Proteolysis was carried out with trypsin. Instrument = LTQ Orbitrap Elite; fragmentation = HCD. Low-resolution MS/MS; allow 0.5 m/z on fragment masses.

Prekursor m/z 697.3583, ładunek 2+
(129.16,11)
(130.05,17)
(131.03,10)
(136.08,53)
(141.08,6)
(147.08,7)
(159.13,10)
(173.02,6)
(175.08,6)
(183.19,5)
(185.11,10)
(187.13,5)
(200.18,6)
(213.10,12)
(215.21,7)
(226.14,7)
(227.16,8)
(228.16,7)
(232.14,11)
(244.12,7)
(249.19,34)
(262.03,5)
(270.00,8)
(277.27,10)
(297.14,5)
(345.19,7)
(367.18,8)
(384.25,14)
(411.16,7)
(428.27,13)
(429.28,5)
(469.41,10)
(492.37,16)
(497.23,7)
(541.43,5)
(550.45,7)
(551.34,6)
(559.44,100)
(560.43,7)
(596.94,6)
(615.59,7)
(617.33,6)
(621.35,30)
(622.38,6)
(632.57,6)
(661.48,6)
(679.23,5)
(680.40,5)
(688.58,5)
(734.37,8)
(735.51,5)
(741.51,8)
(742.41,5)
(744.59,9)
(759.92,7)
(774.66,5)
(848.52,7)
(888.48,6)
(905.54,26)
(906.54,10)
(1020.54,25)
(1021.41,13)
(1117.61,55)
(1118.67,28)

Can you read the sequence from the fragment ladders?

The neutral mass of the precursor (m/z 697.3583, 2+) is 1392.702 Da.

Reading from the C-terminal end, the y series starts at water plus a proton (19.018):
y1 175.08: +156.06 = R
y2 232.14: +57.06 = G
y3 345.19: +113.05 = L/I
y4 492.37: +147.18 = F
y5 621.35: +128.98 = E
y6 734.37: +113.02 = L/I
y7 848.52: +114.15 = N
y8 905.54: +57.02 = G
y9 1020.54: +115.00 = D
y10 1117.61: +97.07 = P
Final y -> MH+: 276.10 = perhaps E + F, or E + M(+15.99), or L/I + Y (order unknown)

What the steps support is [276.10]PDGNLEFLGR; they leave the rest open. Leu and Ile weigh the same, so both are written L.

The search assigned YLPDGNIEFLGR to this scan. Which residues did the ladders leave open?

276.10 = YL (calculated 276.147)
Total: 1392.704 Da calculated, 1392.702 Da from the precursor.

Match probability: 0.99
Marked peaks: y1 at 175.08; y2-NH3 at 215.21; y2 at 232.14; a2 at 249.19; b2 at 277.27; y3 at 345.19; y4 at 492.37; y10^2 at 559.44; y5 at 621.35; y5 iso1 at 622.38; prec-H2O^2 at 688.58; y6 at 734.37; y6 iso1 at 735.51; y7 at 848.52; y8-NH3 at 888.48; y8 at 905.54; y8 iso1 at 906.54; y9 at 1020.54; y9 iso1 at 1021.41; y10 at 1117.61; y10 iso1 at 1118.67